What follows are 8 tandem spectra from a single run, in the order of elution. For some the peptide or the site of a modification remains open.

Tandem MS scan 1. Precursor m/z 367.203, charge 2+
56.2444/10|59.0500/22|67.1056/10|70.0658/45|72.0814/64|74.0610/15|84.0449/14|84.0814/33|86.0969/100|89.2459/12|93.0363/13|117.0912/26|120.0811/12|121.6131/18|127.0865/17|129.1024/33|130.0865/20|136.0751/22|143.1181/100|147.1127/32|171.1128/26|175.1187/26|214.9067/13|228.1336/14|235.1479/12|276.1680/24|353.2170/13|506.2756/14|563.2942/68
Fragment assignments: no assignments
Peptide candidates: unknown

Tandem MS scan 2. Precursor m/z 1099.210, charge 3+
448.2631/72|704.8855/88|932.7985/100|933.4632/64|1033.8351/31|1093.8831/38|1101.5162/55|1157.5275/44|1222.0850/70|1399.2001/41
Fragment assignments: 448.2631 -> y8++ | 704.8855 -> y13++ | 1101.5162 -> y20++ | 1222.0850 -> y22++
Peptide candidates:
1. VVEGDPQKLQGYDVDEDGEIVDRHGTVLGR, 0.60

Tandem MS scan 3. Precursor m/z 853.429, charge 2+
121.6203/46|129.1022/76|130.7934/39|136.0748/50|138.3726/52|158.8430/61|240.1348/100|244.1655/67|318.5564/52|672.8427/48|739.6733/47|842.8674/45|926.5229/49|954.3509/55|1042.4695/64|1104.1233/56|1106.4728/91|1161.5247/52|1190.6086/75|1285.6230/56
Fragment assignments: no assignments
Peptide candidates: not identified

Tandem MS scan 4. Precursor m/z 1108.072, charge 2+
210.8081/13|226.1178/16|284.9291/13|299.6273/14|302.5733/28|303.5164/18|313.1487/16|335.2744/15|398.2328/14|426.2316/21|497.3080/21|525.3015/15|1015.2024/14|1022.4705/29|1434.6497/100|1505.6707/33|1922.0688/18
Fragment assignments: no assignments
Peptide candidates: not identified

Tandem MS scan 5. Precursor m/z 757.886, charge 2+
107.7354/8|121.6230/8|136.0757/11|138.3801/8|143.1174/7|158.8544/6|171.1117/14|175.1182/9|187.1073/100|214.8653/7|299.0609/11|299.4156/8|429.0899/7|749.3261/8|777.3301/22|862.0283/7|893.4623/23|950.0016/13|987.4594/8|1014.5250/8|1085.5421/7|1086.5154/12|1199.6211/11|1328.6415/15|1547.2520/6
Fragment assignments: no assignments
Peptide candidates: none found

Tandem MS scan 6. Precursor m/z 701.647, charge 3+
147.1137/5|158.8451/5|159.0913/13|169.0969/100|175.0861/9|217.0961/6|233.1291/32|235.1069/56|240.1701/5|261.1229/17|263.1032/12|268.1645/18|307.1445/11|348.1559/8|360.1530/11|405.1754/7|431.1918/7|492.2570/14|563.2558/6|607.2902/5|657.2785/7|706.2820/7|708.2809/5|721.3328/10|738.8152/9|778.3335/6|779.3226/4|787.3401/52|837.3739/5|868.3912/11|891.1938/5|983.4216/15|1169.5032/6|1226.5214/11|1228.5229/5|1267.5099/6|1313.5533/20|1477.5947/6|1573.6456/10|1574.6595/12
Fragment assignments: no assignments
Peptide candidates: no reliable match

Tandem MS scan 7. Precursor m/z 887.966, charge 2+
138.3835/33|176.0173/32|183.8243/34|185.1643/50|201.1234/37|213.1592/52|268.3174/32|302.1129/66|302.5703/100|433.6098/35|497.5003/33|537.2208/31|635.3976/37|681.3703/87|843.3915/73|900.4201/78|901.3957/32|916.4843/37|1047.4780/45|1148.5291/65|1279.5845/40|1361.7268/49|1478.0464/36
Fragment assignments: 843.3915 -> y8 | 900.4201 -> y9 | 1047.4780 -> y10 | 1148.5291 -> y11 | 1279.5845 -> y12 | 213.1592 -> b2 | 185.1643 -> a2
Peptide candidates:
1. VILGLMTFGPNEAEGAR, 0.90
Share of listed intensity explained: 36%; Bonds covered: 6 of 16

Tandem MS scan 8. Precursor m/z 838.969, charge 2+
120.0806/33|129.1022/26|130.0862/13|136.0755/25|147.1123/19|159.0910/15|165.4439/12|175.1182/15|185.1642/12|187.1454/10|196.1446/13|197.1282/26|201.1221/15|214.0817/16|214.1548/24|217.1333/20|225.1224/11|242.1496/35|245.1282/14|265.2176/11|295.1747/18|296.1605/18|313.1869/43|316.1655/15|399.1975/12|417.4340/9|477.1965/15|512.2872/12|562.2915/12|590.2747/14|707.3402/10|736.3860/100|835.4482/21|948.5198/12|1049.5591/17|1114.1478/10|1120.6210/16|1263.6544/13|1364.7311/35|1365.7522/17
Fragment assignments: no assignments
Peptide candidates: no confident match

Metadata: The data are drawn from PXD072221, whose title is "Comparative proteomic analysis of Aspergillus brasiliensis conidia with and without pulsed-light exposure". The biological material was derived from Aspergillus brasiliensis CBS 101740. Conditions of this sample: strain: CBS 101740; material: conidia; treatment: pulsed light; dose: 1.24 J/cm2. The protease used was trypsin. Instrument of acquisition: Q Exactive HF.